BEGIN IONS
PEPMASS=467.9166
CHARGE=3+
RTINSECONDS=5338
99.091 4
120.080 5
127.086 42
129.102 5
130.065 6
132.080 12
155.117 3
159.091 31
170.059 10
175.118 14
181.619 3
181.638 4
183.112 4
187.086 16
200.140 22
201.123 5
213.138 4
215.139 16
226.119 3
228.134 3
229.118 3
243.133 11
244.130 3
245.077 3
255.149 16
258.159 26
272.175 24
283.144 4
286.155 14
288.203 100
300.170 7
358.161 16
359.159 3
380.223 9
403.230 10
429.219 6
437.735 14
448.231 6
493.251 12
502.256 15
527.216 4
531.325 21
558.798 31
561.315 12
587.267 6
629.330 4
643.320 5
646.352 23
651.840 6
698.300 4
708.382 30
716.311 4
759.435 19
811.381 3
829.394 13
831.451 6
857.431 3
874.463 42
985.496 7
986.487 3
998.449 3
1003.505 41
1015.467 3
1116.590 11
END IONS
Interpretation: VWLEDLDKDLR (confident)
Modified residues: none
Elemental formula: C63H100N16O20
Calculated mass: 1400.7300 Da
Intensity explained: 68%
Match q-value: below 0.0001
Identified fragments:
288.203 → y2
874.463 → y7
1003.505 → y8
159.091 → immonium W
558.798 → y9 2+
258.159 → a2
272.175 → int. WL-CO
646.352 → y5
531.325 → y4
759.435 → y6
215.139 → int. LE-CO
358.161 → int. LED
502.256 → y8 2+
437.735 → y7 2+
175.118 → y1
286.155 → b2
493.251 → y8-H2O 2+
1116.590 → y9
243.133 → int. LE
403.230 → y3
380.223 → y6 2+
985.496 → y8-H2O
300.170 → int. WL
429.219 → y7-NH3 2+
651.840 → y10 2+
201.123 → int. DL-CO
629.330 → y5-NH3
857.431 → y7-NH3
986.487 → y8-NH3
245.077 → int. ED
244.130 → int. DK
359.159 → int. DKD
229.118 → int. DL

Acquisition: Species: Arabidopsis thaliana. Sample conditions: genotype: DCS2 overexpression (YFP tag); treatment: immunoprecipitation bait DCS2 (YFP tag). Protease for the digest: trypsin. Instrument used: Orbitrap Fusion. Fragmentation used: HCD.